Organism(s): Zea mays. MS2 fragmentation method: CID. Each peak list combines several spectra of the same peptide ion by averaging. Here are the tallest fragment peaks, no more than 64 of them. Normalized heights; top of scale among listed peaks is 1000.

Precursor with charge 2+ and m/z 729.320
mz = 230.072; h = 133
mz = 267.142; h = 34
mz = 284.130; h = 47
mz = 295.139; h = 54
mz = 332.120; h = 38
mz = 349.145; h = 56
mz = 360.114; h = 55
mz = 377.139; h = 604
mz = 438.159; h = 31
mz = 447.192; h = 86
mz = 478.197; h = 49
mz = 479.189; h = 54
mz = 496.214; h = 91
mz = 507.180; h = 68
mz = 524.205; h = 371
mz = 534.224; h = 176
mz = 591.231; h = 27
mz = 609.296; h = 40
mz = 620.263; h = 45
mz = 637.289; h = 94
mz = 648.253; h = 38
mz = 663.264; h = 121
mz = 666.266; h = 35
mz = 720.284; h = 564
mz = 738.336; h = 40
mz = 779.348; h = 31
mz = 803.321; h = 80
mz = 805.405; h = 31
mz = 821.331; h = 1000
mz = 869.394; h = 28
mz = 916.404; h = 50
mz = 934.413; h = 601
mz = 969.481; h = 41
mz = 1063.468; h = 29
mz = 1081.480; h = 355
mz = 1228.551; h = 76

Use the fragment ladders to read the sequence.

Precursor: m/z 729.320; charge: 2+; neutral mass: 1456.625 Da.

y ions, from the C-terminus, starting at water plus a proton (19.018):
y(n) 284.130: +265.112 = a gap that fits H + Q (order open)
y(n) 447.192: +163.062 = Y
y(n) 534.224: +87.032 = S
y(n) 663.264: +129.040 = E
y(n) 720.284: +57.020 = G
y(n) 821.331: +101.047 = T
y(n) 934.413: +113.082 = L/I
y(n) 1081.480: +147.067 = F
y(n) 1228.551: +147.071 = F
Beyond the last y ion, up to the whole peptide (MH+): 229.08 = a gap that fits D + N (order open)

b-ion ladder, read starting at the N-terminus, from a single proton (1.007):
b2 230.072: +229.065 = a gap that fits D + N (order open)
b3 377.139: +147.067 = F
b4 524.205: +147.066 = F
b5 637.289: +113.084 = L/I
b6 738.336: +101.047 = T

That gives [229.065 Da]FFLTGESY[265.112 Da]; these steps do not settle the rest. Mass does not tell L from I, so L stands for either.

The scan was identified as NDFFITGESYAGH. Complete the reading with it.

The gap of 229.065 is ND, calculated 229.070.
The gap of 265.112 is AGH, calculated 265.117.
The peptide's calculated mass is 1456.626 Da.

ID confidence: almost certain, 99%
Peaks accounted for:
230.07 → b2
267.14 → internal FF-CO
284.13 → y3
295.14 → internal FF
349.15 → a3
360.11 → b3-NH3
377.14 → b3
447.19 → y4
496.21 → a4
507.18 → b4-NH3
524.21 → b4
534.22 → y5
609.30 → a5
620.26 → b5-NH3
637.29 → b5
663.26 → y6
720.28 → y7
738.34 → b6
803.32 → y8-H2O
821.33 → y8
916.40 → y9-H2O
934.41 → y9
1063.47 → y10-H2O
1081.48 → y10
1228.55 → y11